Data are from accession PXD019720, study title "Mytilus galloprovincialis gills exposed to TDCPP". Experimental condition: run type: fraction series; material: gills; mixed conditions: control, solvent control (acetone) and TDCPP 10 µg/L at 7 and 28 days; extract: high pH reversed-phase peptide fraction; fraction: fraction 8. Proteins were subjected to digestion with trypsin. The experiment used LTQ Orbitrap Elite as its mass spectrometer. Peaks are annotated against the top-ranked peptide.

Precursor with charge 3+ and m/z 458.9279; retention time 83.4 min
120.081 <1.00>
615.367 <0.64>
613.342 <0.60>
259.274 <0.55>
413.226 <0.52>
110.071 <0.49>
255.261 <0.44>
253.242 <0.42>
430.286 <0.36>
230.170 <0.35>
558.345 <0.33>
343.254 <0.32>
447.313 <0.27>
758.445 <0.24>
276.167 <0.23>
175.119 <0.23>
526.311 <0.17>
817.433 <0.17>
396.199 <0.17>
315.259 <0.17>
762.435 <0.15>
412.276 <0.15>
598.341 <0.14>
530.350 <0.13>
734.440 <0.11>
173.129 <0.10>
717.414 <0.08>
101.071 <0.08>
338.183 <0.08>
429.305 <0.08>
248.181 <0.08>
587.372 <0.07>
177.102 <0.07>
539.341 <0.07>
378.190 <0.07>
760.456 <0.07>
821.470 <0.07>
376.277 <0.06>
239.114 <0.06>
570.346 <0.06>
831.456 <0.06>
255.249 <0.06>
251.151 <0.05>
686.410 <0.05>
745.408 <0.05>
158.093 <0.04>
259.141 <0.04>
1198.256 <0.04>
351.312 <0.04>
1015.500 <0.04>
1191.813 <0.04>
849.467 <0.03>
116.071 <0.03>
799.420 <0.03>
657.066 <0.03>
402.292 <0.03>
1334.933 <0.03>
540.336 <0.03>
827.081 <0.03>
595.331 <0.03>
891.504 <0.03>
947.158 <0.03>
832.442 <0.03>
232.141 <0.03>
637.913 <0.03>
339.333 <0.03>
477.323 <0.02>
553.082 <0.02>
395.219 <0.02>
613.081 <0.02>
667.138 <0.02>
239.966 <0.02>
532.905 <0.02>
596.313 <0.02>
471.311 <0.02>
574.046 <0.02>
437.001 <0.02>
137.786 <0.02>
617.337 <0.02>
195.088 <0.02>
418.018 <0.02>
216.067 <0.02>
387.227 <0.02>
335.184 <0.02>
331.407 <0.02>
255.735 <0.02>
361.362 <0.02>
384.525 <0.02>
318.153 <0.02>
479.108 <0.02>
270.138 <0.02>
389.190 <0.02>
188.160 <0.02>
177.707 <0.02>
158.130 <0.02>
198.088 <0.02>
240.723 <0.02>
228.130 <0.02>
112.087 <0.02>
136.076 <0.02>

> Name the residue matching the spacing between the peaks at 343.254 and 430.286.
Subtraction gives 87.032, which matches the residue mass of serine (S) (87.032).

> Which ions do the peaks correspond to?
175.119  y(1)
276.167  y(2)
413.226  y(3)
526.311  y(4)
613.342  y(5)
817.433  y(7)
343.254  b(1)
430.286  b(2)
558.345  b(3)
615.367  b(4)
762.435  b(5)
849.467  b(6)
158.093  y(1)-NH3
259.141  y(2)-NH3
395.219  y(3)-H2O
396.199  y(3)-NH3
595.331  y(5)-H2O
596.313  y(5)-NH3
799.420  y(7)-H2O
1015.500  y(9)-NH3
412.276  b(2)-H2O
540.336  b(3)-H2O
598.341  b(4)-NH3
745.408  b(5)-NH3
831.456  b(6)-H2O
832.442  b(6)-NH3
315.259  a(1)
402.292  a(2)
530.350  a(3)
587.372  a(4)
734.440  a(5)
821.470  a(6)
239.114  internal-HT
251.151  internal-IH
338.183  internal-SIH
101.071  imm. Q
110.071  imm. H
112.087  imm. R-NH3
120.081  imm. F
230.170  cleaved tag

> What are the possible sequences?
(tmt)-LSQGFSIHTR
ID confidence: 99%

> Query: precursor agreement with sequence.
theoretical_mz=458.9279; error=0.0 ppm.